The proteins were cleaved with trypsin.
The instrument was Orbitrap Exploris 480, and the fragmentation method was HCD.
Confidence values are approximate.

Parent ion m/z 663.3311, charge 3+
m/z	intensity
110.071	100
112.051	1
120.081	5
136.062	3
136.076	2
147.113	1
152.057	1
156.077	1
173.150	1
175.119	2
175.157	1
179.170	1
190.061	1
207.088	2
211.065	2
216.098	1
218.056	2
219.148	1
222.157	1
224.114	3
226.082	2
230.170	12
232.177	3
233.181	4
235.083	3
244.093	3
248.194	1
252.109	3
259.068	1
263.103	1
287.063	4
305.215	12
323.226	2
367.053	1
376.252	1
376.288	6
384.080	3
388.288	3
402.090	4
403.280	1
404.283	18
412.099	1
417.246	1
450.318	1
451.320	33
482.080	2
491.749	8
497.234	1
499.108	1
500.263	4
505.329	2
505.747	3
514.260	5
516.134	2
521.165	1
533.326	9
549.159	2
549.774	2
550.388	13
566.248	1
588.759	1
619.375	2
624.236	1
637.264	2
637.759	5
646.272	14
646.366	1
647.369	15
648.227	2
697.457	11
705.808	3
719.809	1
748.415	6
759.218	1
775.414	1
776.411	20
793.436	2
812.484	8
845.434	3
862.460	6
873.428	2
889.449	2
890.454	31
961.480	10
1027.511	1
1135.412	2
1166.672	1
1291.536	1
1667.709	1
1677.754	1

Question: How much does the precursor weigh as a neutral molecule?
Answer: M = (m/z − 1.00728) × 3 = 1986.971 Da.

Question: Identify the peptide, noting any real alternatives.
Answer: (tmtpro)-VENENHC(mmts)DFVK(tmtpro) (confidence 99%)

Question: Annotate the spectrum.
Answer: y1+ at 451.320, y2+ at 550.388, y3+ at 697.457, y4+ at 812.484, y5+ at 961.480, y6++ at 549.774, b1+ at 404.283, b2+ at 533.326, b3+ at 647.369, b4+ at 776.411, b5+ at 890.454, b6+ at 1027.511, b6++ at 514.260, b7++ at 588.759, b8+ at 1291.536, b8++ at 646.272, b9++ at 719.809, b5-NH3+ at 873.428, b6-NH3++ at 505.747, b8-H2O++ at 637.264, b8-NH3++ at 637.759, a1+ at 376.288, a2+ at 505.329, a3+ at 619.375, a4+ at 748.415, a5+ at 862.460, internal EN-CO at 216.098, internal NH-CO at 224.114, internal EN-H2O at 226.082, internal EN at 244.093, internal NH at 252.109, internal HC(mmts)-CO at 259.068, internal DF at 263.103, internal HC(mmts) at 287.063, internal HC(mmts)D at 402.090, internal C(mmts)DF at 412.099, internal NHC(mmts)D at 516.134, internal HC(mmts)DF at 549.159, H immonium at 110.071, F immonium at 120.081, intact tag at 305.215

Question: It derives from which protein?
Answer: Septin-8 (SEPTIN8, Q92599), residues 265 to 275 (shared; other genes: 3).

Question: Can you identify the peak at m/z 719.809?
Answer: m/z: 719.809 | Ion: b9++ | Description: the first 9 residues (VENENHCDF), charge 2+

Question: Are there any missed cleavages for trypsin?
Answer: Missed cleavages: none.

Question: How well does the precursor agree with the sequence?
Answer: Theoretical m/z = 663.3336, thus error = -3.7 ppm.